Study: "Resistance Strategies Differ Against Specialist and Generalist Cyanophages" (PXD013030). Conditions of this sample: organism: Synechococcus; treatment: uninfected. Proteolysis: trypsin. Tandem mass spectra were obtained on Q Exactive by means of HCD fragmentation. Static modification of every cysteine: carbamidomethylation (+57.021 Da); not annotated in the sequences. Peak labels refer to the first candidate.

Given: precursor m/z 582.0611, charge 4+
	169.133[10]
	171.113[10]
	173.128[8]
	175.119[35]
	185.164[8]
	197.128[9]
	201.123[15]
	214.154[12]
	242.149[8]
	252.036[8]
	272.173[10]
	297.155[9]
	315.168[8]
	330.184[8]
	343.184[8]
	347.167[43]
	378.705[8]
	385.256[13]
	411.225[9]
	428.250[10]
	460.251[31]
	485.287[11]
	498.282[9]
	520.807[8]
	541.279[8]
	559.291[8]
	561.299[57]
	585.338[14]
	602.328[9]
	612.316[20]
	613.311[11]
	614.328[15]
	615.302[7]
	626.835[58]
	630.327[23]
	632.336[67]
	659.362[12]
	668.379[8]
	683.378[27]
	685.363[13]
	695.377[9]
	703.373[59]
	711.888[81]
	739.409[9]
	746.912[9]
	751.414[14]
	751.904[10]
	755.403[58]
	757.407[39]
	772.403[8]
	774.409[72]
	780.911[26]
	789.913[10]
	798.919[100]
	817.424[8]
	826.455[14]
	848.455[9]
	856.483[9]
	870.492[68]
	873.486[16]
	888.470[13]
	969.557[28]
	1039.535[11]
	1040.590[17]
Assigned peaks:
175.119	y1
272.173	y2
385.256	y3
585.338	y5
1039.535	y9
626.835	y11 2+
683.378	y12 2+
711.888	y13 2+
755.403	y14 2+
798.919	y15 2+
848.455	y16 2+
315.168	b3
428.250	b4
559.291	b5
630.327	b6
703.373	y13-NH3 2+
789.913	y15-H2O 2+
297.155	b3-H2O
411.225	b4-NH3
541.279	b5-H2O
612.316	b6-H2O
171.113	internal AV
Best candidate: QSVIMAVSSGLGRPEVEAELPR (confident, 99%)
Mods: none
Formula: C99H169N29O33S
Theoretical neutral mass: 2324.2158 Da
Mass error: -0.2 ppm
Matched intensity: 43%
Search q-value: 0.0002
Observed mass: 2324.215 Da
Residues the ladder does not order: Q1-V3, G12-R13, P14-E17, A18-E19
Probably mixed in: LKITDDALVAAATLGDR [z=3] - y3 347.167, y4 460.251, y5 561.299, y6 632.336, b7 757.407, y8 774.409, b8 870.492, b9 969.557